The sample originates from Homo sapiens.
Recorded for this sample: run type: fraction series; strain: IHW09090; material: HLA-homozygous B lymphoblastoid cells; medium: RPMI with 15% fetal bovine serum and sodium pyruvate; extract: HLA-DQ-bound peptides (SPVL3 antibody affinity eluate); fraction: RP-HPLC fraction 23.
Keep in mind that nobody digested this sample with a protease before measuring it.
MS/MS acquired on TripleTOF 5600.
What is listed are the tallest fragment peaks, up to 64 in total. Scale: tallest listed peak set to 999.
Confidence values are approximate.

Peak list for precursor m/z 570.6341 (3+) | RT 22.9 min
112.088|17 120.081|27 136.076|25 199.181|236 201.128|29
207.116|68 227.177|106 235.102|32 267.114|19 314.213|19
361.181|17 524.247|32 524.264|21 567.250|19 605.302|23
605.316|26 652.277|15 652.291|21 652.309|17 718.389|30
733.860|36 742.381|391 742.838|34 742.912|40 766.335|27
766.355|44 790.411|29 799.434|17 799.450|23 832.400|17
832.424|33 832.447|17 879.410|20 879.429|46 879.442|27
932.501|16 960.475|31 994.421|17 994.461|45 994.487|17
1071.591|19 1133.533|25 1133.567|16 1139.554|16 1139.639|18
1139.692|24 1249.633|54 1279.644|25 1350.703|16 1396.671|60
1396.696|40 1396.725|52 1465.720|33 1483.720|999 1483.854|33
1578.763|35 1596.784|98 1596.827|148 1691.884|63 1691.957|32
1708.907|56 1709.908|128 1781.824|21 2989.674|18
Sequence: LLSFVRDLNQYRAD
ID confidence: very strong
Mods: none
Precursor error: -5.4 ppm
Explained intensity: 67%
Cleavages seen: 10 of 13
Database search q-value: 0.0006
Protein's organism: Homo sapiens
Observed mass: 1708.880 Da
Fragment annotation: 361.181: y3; 524.247: y4; 652.309: y5; 766.355: y6; 879.429: y7; 994.461: y8; 1249.633: y10; 1396.696: y11; 1483.720: y12; 742.381: y12++; 1596.827: y13; 227.177: b2; 314.213: b3; 1133.533: y9-NH3; 1465.720: y12-H2O; 733.860: y12-NH3++; 790.411: y13-NH3++; 199.181: a2; 1709.908: prec; 112.088: immonium R-NH3; 120.081: immonium F; 136.076: immonium Y